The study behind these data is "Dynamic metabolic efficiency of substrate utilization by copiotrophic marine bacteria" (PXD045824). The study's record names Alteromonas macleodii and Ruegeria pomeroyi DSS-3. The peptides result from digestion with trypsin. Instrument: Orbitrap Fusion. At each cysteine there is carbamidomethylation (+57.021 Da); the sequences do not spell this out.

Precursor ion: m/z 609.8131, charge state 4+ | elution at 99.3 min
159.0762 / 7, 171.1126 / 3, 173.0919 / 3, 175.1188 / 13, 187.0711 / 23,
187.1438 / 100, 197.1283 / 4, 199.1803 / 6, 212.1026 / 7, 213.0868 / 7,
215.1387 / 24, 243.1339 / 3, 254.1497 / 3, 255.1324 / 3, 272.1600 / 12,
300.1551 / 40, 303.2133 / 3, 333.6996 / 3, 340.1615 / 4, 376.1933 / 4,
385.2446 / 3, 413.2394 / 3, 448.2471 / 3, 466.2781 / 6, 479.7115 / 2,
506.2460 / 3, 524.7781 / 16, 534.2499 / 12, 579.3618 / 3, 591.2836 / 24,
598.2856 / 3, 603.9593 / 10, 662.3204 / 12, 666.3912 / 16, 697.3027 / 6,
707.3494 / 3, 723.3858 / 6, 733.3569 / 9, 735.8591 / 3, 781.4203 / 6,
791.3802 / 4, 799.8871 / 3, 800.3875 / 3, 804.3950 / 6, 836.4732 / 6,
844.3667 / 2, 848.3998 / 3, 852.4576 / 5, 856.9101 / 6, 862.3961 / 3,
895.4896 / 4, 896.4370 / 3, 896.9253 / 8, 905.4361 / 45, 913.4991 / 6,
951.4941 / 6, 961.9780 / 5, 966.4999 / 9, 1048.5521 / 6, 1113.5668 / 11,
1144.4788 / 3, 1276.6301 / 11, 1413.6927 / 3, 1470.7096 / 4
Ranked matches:
1. TLGELLPNQGHYFNADSLYKR	high
PTMs: none
Elemental formula: C110H166N30O33
Precursor error: -0.0 ppm
Intensity explained: 72%
Bond coverage: 17 of 20
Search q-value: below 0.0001
From protein: Aminotransferase, class V (SPO1916, Q5LS54)
Position in protein: 236-256
Taxon: Ruegeria pomeroyi
Neutral mass: 2435.223 Da
Order not shown by the fragments: T1-L2, E4-L5, Q9-G10
Assigned peaks: {"y1": 175.1188, "y2": 303.2133, "y3": 466.2781, "y4": 579.3618, "y5": 666.3912, "y5 2+": 333.6996, "y6": 781.4203, "y7": 852.4576, "y8": 966.4999, "y9": 1113.5668, "y10": 1276.6301, "y11": 1413.6927, "y11 2+": 707.3494, "y13 2+": 799.8871, "y14 2+": 856.9101, "y15 2+": 905.4361, "y15 3+": 603.9593, "y16 2+": 961.9780, "b2": 215.1387, "b3": 272.1600, "y13-NH3 2+": 791.3802, "y14-NH3 2+": 848.3998, "y15-H2O 2+": 896.4370, "y15-NH3 2+": 896.9253, "b2-H2O": 197.1283, "b3-H2O": 254.1497, "a2": 187.1438, "int(GE-CO)": 159.0762, "int(LG)": 171.1126, "int(GE)": 187.0711, "int(PN)": 212.1026, "int(EL)": 243.1339, "int(LGE)": 300.1551, "int(PNQ)": 340.1615, "int(LGEL)": 413.2394, "int(PNQGHY)": 697.3027, "y13 2+ isotope": 800.3875}